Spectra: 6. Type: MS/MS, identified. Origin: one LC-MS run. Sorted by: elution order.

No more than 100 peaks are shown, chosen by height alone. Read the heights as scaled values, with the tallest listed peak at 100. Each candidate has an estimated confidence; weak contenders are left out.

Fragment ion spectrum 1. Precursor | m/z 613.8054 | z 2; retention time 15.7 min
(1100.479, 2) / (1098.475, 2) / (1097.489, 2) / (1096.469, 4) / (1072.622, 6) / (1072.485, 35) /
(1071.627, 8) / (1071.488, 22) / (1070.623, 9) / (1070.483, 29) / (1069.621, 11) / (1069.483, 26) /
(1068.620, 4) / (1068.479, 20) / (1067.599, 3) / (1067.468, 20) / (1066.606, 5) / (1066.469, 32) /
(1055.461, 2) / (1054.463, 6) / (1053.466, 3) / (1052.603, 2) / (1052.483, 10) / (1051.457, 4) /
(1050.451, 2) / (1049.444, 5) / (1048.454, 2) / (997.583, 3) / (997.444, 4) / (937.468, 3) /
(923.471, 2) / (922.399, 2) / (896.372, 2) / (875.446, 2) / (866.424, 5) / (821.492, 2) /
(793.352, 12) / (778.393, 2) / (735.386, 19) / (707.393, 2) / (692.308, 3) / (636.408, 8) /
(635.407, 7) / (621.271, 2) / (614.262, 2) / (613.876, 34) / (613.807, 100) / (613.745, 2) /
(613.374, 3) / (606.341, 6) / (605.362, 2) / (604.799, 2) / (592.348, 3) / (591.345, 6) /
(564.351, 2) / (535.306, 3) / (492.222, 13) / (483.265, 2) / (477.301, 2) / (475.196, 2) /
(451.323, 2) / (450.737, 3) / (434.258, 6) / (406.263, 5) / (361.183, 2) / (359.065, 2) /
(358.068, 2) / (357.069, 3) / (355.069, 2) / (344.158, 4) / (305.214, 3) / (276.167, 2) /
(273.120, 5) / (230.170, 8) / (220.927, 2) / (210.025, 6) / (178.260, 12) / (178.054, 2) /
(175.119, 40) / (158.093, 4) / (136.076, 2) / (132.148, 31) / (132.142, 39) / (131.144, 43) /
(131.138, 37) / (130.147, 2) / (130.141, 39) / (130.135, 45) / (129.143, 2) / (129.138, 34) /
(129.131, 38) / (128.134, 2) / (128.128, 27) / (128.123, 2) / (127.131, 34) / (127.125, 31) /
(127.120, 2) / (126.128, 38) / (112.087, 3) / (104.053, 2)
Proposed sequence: (tmtpro)-ETAEMADR, 0.99
Mods: a TMTpro tag on the N-terminus | Mass error: +2.4 ppm | Explained intensity: 63% | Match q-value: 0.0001 | From protein: Ras association (RalGDS/AF-6) and pleckstrin homology domains 1 (Raph1, F2Z3U3) | Location: 373-380 | Order not shown by the fragments: none
Explained peaks:
- 104.053: Imm-M
- 112.087: Imm-R-NH3
- 126.128: tag reporter
- 127.120: tag reporter
- 127.125: tag reporter
- 127.131: tag reporter
- 128.123: tag reporter
- 128.128: tag reporter
- 128.134: tag reporter
- 129.131: tag reporter
- 129.138: tag reporter
- 129.143: tag reporter
- 130.135: tag reporter
- 130.141: tag reporter
- 130.147: tag reporter
- 131.138: tag reporter
- 131.144: tag reporter
- 132.142: tag reporter
- 132.148: tag reporter
- 158.093: y_1-NH3
- 175.119: y_1
- 273.120: y_2-NH3
- 305.214: cleaved tag
- 344.158: y_3-NH3
- 361.183: y_3
- 406.263: a_1
- 434.258: b_1
- 475.196: y_4-NH3
- 492.222: y_4
- 535.306: b_2
- 604.799: prec-H2O^2
- 606.341: b_3
- 613.807: prec^2
- 621.271: y_5
- 692.308: y_6
- 707.393: a_4
- 735.386: b_4
- 793.352: y_7
- 866.424: b_5
- 937.468: b_6
- 1052.483: b_7

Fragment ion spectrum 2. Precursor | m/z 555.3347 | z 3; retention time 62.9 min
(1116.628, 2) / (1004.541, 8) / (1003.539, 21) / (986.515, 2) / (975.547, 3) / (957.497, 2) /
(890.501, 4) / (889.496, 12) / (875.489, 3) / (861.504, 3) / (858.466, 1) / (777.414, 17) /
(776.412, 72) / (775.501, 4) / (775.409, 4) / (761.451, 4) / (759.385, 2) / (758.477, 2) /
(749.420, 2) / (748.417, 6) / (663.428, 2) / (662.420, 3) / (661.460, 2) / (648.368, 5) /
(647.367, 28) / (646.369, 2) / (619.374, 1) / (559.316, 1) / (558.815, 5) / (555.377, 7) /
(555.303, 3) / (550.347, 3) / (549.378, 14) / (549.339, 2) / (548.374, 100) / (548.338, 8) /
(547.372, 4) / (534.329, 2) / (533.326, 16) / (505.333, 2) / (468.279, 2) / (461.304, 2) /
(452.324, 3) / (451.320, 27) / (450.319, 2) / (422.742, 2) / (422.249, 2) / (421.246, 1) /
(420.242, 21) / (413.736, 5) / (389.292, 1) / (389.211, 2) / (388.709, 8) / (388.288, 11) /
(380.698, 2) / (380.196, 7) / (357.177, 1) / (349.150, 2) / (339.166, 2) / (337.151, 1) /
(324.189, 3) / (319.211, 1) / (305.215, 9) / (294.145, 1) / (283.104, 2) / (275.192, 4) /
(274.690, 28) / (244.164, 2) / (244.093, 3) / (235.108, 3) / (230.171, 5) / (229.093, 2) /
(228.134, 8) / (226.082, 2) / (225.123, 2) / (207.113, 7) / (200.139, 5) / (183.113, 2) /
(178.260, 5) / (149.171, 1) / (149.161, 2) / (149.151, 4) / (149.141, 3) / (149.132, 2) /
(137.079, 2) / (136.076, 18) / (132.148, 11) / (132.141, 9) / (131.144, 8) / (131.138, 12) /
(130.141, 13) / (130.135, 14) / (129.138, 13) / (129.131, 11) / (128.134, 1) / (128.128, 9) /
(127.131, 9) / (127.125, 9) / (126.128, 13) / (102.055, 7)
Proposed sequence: (tmtpro)-DINELNLPK(tmtpro), 0.99
Mods: a TMTpro tag on the N-terminus and a TMTpro tag on K9 | Mass error: +1.3 ppm | Explained intensity: 77% | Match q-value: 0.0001 | From protein: NEDD8-conjugating enzyme Ubc12 (Ube2m, P61082) | Location: 37-45 | Order not shown by the fragments: none
Explained peaks:
- 102.055: Imm-E
- 126.128: tag reporter
- 127.125: tag reporter
- 127.131: tag reporter
- 128.128: tag reporter
- 128.134: tag reporter
- 129.131: tag reporter
- 129.138: tag reporter
- 130.135: tag reporter
- 130.141: tag reporter
- 131.138: tag reporter
- 131.144: tag reporter
- 132.141: tag reporter
- 132.148: tag reporter
- 200.139: int(IN-CO)
- 226.082: int(NE-H2O)
- 228.134: int(IN)
- 244.093: int(NE)
- 274.690: y_2^2
- 275.192: y_2^2 M+1
- 305.215: cleaved tag
- 339.166: int(INE-H2O)
- 357.177: int(INE)
- 420.242: b_1
- 421.246: b_1 M+1
- 451.320: y_1
- 452.324: y_1 M+1
- 505.333: a_2
- 533.326: b_2
- 534.329: b_2 M+1
- 548.374: y_2
- 549.378: y_2 M+1
- 619.374: a_3
- 647.367: b_3
- 648.368: b_3 M+1
- 661.460: y_3
- 748.417: a_4
- 749.420: a_4 M+1
- 758.477: y_4-NH3
- 759.385: b_4-NH3
- 775.501: y_4
- 776.412: b_4
- 777.414: b_4 M+1
- 861.504: a_5
- 889.496: b_5
- 890.501: b_5 M+1
- 975.547: a_6
- 986.515: b_6-NH3
- 1003.539: b_6
- 1004.541: b_6 M+1
- 1116.628: b_7

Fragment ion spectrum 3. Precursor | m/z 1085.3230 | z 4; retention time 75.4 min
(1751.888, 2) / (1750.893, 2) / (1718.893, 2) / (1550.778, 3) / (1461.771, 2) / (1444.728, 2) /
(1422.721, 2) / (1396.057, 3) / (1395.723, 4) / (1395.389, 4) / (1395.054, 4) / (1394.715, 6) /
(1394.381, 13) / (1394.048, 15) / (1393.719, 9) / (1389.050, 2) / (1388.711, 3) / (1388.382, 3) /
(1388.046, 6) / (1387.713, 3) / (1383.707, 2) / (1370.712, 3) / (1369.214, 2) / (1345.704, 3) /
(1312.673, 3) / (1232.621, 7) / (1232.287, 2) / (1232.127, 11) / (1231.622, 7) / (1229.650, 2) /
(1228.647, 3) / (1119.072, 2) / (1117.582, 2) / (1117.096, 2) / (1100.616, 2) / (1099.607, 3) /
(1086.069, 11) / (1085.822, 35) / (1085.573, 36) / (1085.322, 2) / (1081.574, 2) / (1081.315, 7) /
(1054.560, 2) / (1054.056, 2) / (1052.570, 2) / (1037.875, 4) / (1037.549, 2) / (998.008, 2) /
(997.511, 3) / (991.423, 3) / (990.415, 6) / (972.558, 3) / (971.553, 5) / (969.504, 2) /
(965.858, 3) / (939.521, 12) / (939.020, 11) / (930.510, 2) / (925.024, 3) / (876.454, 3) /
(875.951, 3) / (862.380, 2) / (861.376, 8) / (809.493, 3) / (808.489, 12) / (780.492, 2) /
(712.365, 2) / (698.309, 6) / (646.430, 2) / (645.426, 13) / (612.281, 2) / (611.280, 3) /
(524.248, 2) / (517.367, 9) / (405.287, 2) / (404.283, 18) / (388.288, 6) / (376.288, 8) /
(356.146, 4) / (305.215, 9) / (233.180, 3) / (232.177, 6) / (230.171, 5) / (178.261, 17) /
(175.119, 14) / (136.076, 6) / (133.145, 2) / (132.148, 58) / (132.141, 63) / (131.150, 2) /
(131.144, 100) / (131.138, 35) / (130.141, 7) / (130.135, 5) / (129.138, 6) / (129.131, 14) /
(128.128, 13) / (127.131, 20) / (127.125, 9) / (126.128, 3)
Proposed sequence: (tmtpro)-VLQYYQESEK(tmtpro)PEELGSVTVQK(tmtpro)EYSSSFDR, 0.99
Mods: a TMTpro tag on the N-terminus, a TMTpro tag on K10 and a TMTpro tag on K21 | Mass error: +2.4 ppm | Explained intensity: 71% | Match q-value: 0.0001 | From protein: Mitochondrial carrier homolog 2 (Mtch2, Q791V5) | Location: 91-119 | Order not shown by the fragments: S8-E9, P11-E13, G15-V17, T18-V19, S26-D28
Explained peaks:
- 126.128: tag reporter
- 127.125: tag reporter
- 127.131: tag reporter
- 128.128: tag reporter
- 129.131: tag reporter
- 129.138: tag reporter
- 130.135: tag reporter
- 130.141: tag reporter
- 131.138: tag reporter
- 131.144: tag reporter
- 131.150: tag reporter
- 132.141: tag reporter
- 132.148: tag reporter
- 133.145: tag reporter
- 136.076: Imm-Y
- 175.119: y_1
- 305.215: cleaved tag
- 356.146: int(PEE)
- 376.288: a_1
- 404.283: b_1
- 405.287: b_1 M+1
- 517.367: b_2
- 524.248: y_4
- 611.280: y_5
- 612.281: y_5 M+1
- 645.426: b_3
- 646.430: b_3 M+1
- 698.309: y_6
- 780.492: a_4
- 808.489: b_4
- 809.493: b_4 M+1
- 861.376: y_7
- 862.380: y_7 M+1
- 875.951: y_12^2
- 876.454: y_12^2 M+1
- 930.510: b_10-NH3^2
- 939.020: b_10^2
- 939.521: b_10^2 M+1
- 971.553: b_5
- 972.558: b_5 M+1
- 990.415: y_8
- 991.423: y_8 M+1
- 997.511: y_15^2
- 998.008: y_15^2 M+1
- 1037.549: y_22^3
- 1037.875: y_22^3 M+1
- 1054.056: y_16^2
- 1054.560: y_16^2 M+1
- 1085.322: prec^4
- 1099.607: b_6
- 1100.616: b_6 M+1
- 1228.647: b_7
- 1229.650: b_7 M+1
- 1231.622: y_19^2
- 1232.127: y_19^2 M+1
- 1232.621: y_19^2 M+2
- 1422.721: y_9
- 1444.728: b_9
- 1550.778: y_10
- 1750.893: y_12
- 1751.888: y_12 M+1

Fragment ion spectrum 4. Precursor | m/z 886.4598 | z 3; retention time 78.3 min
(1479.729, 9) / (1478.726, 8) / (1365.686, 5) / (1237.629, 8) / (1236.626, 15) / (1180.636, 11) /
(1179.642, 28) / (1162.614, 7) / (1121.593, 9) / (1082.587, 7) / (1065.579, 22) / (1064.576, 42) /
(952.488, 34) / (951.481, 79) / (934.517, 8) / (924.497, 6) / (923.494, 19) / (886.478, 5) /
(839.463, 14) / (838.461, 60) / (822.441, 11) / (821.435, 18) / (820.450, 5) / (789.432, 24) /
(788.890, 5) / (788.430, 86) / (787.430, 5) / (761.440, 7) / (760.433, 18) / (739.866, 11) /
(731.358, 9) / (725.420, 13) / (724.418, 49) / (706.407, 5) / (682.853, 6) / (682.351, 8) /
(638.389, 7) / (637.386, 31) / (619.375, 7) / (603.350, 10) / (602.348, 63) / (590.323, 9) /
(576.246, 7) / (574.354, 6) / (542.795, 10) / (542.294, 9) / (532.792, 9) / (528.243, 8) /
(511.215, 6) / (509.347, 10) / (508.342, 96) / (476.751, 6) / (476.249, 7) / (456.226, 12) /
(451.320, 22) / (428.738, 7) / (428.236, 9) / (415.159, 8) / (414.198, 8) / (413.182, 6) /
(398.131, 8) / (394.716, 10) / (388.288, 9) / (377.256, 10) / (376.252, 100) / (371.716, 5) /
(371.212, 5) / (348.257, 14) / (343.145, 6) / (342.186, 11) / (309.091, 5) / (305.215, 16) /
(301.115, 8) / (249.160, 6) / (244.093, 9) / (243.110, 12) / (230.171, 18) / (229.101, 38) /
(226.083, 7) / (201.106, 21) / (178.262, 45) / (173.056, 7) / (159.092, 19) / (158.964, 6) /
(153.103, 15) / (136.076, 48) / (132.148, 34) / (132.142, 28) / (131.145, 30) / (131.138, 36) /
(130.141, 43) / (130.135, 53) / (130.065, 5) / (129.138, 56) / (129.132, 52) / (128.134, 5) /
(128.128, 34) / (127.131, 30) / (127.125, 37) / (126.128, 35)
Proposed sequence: (tmtpro)-APEWYIGDQNPMLNSEGK(tmtpro), 0.99
Mods: a TMTpro tag on the N-terminus and a TMTpro tag on K18 | Mass error: +4.6 ppm | Explained intensity: 80% | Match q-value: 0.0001 | From protein: Selenoprotein P (Selenop, P70274) | Location: 31-48 | Order not shown by the fragments: P2-E3, Y5-I6, Q9-N10, M12-L13
Explained peaks:
- 126.128: tag reporter
- 127.125: tag reporter
- 127.131: tag reporter
- 128.128: tag reporter
- 128.134: tag reporter
- 129.132: tag reporter
- 129.138: tag reporter
- 130.135: tag reporter
- 130.141: tag reporter
- 131.138: tag reporter
- 131.145: tag reporter
- 132.142: tag reporter
- 132.148: tag reporter
- 136.076: Imm-Y
- 159.092: Imm-W
- 173.056: int(GD)
- 201.106: int(PM-CO)
- 229.101: int(PM)
- 243.110: int(QN)
- 244.093: int(DQ)
- 301.115: int(GDQ)
- 305.215: cleaved tag
- 342.186: int(PML)
- 343.145: int(NPM)
- 348.257: a_1
- 376.252: b_1
- 377.256: b_1 M+1
- 413.182: int(PEW)
- 414.198: int(IGDQ)
- 415.159: int(GDQN)
- 451.320: y_1
- 456.226: int(NPML)
- 508.342: y_2
- 509.347: y_2 M+1
- 532.792: y_7-H2O^2
- 574.354: a_3
- 576.246: int(PEWY)
- 590.323: y_8^2
- 602.348: b_3
- 603.350: b_3 M+1
- 619.375: y_3-H2O
- 637.386: y_3
- 638.389: y_3 M+1
- 706.407: y_4-H2O
- 724.418: y_4
- 725.420: y_4 M+1
- 760.433: a_4
- 761.440: a_4 M+1
- 788.430: b_4
- 788.890: y_12-NH3^2
- 789.432: b_4 M+1
- 820.450: y_5-H2O
- 821.435: y_5-NH3
- 822.441: y_5-NH3 M+1
- 838.461: y_5
- 839.463: y_5 M+1
- 934.517: y_6-NH3
- 1064.576: b_6
- 1065.579: b_6 M+1
- 1082.587: y_7
- 1121.593: b_7
- 1162.614: y_8-NH3
- 1179.642: y_8
- 1180.636: y_8 M+1
- 1236.626: b_8
- 1237.629: b_8 M+1
- 1478.726: b_10
- 1479.729: b_10 M+1

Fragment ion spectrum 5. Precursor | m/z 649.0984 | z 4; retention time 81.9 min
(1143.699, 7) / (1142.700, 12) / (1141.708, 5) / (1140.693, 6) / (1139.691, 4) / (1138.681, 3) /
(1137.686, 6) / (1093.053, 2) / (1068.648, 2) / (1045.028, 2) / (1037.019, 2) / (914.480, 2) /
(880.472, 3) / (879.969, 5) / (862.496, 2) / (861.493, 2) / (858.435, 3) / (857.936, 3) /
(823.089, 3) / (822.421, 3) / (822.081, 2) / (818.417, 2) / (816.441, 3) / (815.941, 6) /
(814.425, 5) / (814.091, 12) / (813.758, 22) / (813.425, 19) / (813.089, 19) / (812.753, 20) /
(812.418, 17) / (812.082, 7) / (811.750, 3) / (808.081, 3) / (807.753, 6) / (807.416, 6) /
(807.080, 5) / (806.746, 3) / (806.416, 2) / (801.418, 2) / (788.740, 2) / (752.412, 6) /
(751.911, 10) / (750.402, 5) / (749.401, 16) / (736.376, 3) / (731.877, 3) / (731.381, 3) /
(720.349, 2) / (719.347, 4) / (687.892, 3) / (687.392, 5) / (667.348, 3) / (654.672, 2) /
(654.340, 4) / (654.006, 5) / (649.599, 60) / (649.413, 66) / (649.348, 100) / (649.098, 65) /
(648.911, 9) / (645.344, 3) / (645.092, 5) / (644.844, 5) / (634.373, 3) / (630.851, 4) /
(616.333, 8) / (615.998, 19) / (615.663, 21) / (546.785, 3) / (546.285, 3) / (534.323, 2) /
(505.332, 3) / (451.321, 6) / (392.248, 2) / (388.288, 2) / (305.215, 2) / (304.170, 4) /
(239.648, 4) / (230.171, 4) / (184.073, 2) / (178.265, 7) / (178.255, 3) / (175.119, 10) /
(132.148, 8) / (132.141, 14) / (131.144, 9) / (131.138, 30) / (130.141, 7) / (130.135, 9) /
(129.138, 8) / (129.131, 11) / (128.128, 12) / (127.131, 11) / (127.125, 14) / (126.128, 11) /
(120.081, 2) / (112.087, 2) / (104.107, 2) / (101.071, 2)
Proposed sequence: (tmtpro)-SLEDLNRQLEQQVEEFRR, 0.99
Mods: a TMTpro tag on the N-terminus | Mass error: +2.5 ppm | Explained intensity: 65% | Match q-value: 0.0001 | From protein: Apolipoprotein A-IV (Apoa4, P06728) | Location: 288-305 | Order not shown by the fragments: L5-R7, F16-R17
Explained peaks:
- 101.071: Imm-Q
- 112.087: Imm-R-NH3
- 120.081: Imm-F
- 126.128: tag reporter
- 127.125: tag reporter
- 127.131: tag reporter
- 128.128: tag reporter
- 129.131: tag reporter
- 129.138: tag reporter
- 130.135: tag reporter
- 130.141: tag reporter
- 131.138: tag reporter
- 131.144: tag reporter
- 132.141: tag reporter
- 132.148: tag reporter
- 175.119: y_1
- 239.648: y_3^2
- 304.170: y_4^2
- 305.215: cleaved tag
- 392.248: b_1
- 505.332: b_2
- 546.285: y_8^2
- 546.785: y_8^2 M+1
- 615.663: y_14^3
- 615.998: y_14^3 M+1
- 616.333: y_14^3 M+2
- 630.851: b_8^2
- 634.373: b_3
- 644.844: prec-NH3^4
- 645.092: prec-NH3^4 M+1
- 645.344: prec-NH3^4 M+2
- 649.098: prec^4
- 649.348: prec^4 M+1
- 649.599: prec^4 M+2
- 654.006: y_15^3
- 654.340: y_15^3 M+1
- 654.672: y_15^3 M+2
- 667.348: y_10^2
- 687.392: b_9^2
- 687.892: b_9^2 M+1
- 719.347: y_5-NH3
- 720.349: y_5-NH3 M+1
- 731.381: y_11^2
- 731.877: y_11^2 M+1
- 736.376: y_5
- 749.401: b_4
- 750.402: b_4 M+1
- 751.911: b_10^2
- 752.412: b_10^2 M+1
- 815.941: b_11^2
- 816.441: b_11^2 M+1
- 818.417: y_6-NH3
- 857.936: y_13-NH3^2
- 858.435: y_13-NH3^2 M+1
- 879.969: b_12^2
- 880.472: b_12^2 M+1
- 914.480: y_14-NH3^2
- 1045.028: y_16^2
- 1093.053: y_17-NH3^2

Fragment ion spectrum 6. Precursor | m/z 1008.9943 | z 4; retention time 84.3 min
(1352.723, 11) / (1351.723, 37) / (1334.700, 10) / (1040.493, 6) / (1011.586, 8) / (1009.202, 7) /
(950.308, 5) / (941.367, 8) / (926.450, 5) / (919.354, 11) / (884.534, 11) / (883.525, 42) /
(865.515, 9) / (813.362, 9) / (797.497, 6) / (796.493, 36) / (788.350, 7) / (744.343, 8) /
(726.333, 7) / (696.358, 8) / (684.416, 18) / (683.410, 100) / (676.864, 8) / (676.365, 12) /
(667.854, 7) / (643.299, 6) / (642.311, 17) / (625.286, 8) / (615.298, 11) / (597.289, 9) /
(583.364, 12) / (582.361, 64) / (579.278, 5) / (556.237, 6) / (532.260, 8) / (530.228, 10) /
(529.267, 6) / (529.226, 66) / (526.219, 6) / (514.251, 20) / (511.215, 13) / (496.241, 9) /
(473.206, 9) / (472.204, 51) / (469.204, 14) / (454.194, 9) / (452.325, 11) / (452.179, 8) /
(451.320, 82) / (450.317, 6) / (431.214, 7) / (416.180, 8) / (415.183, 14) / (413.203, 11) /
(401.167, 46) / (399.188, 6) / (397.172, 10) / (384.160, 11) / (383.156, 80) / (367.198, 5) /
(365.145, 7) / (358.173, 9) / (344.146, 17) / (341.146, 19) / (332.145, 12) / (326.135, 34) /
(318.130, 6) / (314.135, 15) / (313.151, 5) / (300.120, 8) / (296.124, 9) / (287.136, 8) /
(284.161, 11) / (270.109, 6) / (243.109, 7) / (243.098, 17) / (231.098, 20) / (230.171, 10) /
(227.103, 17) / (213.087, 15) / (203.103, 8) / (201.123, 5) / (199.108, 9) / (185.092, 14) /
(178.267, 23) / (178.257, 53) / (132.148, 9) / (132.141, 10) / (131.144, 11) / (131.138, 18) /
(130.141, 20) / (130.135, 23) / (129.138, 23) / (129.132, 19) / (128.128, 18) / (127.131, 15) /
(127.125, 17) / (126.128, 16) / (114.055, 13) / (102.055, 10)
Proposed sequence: (ac)-AETGAGISETVTETTVTETTVTETTEPENQSLTMK(tmtpro), 0.90
Mods: acetylation on the N-terminus and a TMTpro tag on K35 | Mass error: +1.3 ppm | Explained intensity: 78% | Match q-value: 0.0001 | From protein: E3 ubiquitin-protein ligase PPP1R11 (Ppp1r11, A5A4Y9) | Location: 2-36 | Order not shown by the fragments: S8-E26, P27-N29
Explained peaks:
- 102.055: Imm-E
- 114.055: b_1
- 126.128: tag reporter
- 127.125: tag reporter
- 127.131: tag reporter
- 128.128: tag reporter
- 129.132: tag reporter
- 129.138: tag reporter
- 130.135: tag reporter
- 130.141: tag reporter
- 131.138: tag reporter
- 131.144: tag reporter
- 132.141: tag reporter
- 132.148: tag reporter
- 185.092: int(TT-H2O)
- 199.108: int(EP-CO)
- 201.123: int(IS)
- 203.103: int(TT)
- 213.087: int(ET-H2O)
- 227.103: int(EP)
- 231.098: int(ET)
- 243.098: b_2
- 243.109: int(NQ)
- 287.136: int(TGAG)
- 300.120: int(SET-H2O)
- 314.135: int(TET-H2O)
- 318.130: int(SET)
- 326.135: b_3-H2O
- 332.145: int(TET)
- 341.146: int(PEN)
- 344.146: b_3
- 383.156: b_4-H2O
- 384.160: b_4-H2O M+1
- 401.167: b_4
- 431.214: int(ISET)
- 451.320: y_1
- 452.325: y_1 M+1
- 454.194: b_5-H2O
- 469.204: int(PENQ)
- 472.204: b_5
- 473.206: b_5 M+1
- 511.215: b_6-H2O
- 529.226: b_6
- 530.228: b_6 M+1
- 556.237: int(PENQS)
- 582.361: y_2
- 583.364: y_2 M+1
- 642.311: b_7
- 667.854: y_9-NH3^2
- 676.365: y_9^2
- 676.864: y_9^2 M+1
- 683.410: y_3
- 684.416: y_3 M+1
- 796.493: y_4
- 797.497: y_4 M+1
- 865.515: y_5-H2O
- 883.525: y_5
- 884.534: y_5 M+1
- 1011.586: y_6
- 1040.493: b_11-H2O
- 1334.700: y_9-NH3
- 1351.723: y_9
- 1352.723: y_9 M+1

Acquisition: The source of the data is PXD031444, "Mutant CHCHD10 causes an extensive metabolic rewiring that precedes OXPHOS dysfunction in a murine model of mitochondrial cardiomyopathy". The sample was taken from Mus musculus. The sample: material: heart. Digestion enzyme: trypsin. The peptide ions were fragmented by HCD; the mass spectrometer was Orbitrap Fusion Lumos.